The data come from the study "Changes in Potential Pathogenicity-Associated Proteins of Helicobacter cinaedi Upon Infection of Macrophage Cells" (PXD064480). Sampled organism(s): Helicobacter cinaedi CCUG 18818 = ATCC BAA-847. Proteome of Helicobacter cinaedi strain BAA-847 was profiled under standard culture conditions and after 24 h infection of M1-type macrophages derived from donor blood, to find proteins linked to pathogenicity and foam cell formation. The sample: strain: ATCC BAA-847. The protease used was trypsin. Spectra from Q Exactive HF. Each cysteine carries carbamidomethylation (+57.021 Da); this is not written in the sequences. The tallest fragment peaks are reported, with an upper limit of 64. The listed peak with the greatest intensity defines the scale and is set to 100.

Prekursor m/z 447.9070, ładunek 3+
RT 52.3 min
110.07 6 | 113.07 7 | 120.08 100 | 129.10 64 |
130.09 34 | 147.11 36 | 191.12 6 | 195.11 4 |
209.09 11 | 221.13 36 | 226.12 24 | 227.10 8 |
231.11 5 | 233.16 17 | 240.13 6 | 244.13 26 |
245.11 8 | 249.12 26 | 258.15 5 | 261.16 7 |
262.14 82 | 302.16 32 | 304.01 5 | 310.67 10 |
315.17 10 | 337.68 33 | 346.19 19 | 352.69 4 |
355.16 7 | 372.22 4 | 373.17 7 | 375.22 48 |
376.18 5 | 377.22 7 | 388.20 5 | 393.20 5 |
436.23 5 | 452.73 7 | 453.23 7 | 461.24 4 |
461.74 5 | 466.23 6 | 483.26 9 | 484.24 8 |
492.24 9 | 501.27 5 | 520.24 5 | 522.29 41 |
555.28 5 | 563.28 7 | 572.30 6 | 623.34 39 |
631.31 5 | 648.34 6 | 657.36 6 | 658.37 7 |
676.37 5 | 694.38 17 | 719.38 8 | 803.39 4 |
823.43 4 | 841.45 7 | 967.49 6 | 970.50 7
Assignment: KDKEFATFIDK
Confidence: firm, 99%
Elemental formula: C62H96N14O19 | Calculated monoisotopic mass: 1340.6976 Da | Precursor mass error: +1.2 ppm | Bond coverage: 9 of 10 | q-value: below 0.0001 | Source protein: Amino acid ABC transporter (HCBAA847_0936, A0AAI8QGW9) | Organism: Helicobacter cinaedi
Peak annotations:
ion	m/z
immonium F	120.08
y1-H2O	129.10
y1-NH3	130.09
y1	147.11
int TF-CO	221.13
b2-H2O	226.12
b2-NH3	227.10
int TF-H2O	231.11
int FI-CO	233.16
int KE-H2O	240.13
b2	244.13
y2-NH3	245.11
int TF	249.12
int KE	258.15
int FI	261.16
y2	262.14
b3	372.22
int DKE	373.17
y3	375.22
int FID	376.18
b4-H2O	483.26
b4	501.27
int DKEF	520.24
y4	522.29
y5	623.34
b5-NH3	631.31
b5	648.34
y6-H2O	676.37
y6	694.38
b7-NH3	803.39
y7-H2O	823.43
y7	841.45
b8	967.49
y8	970.50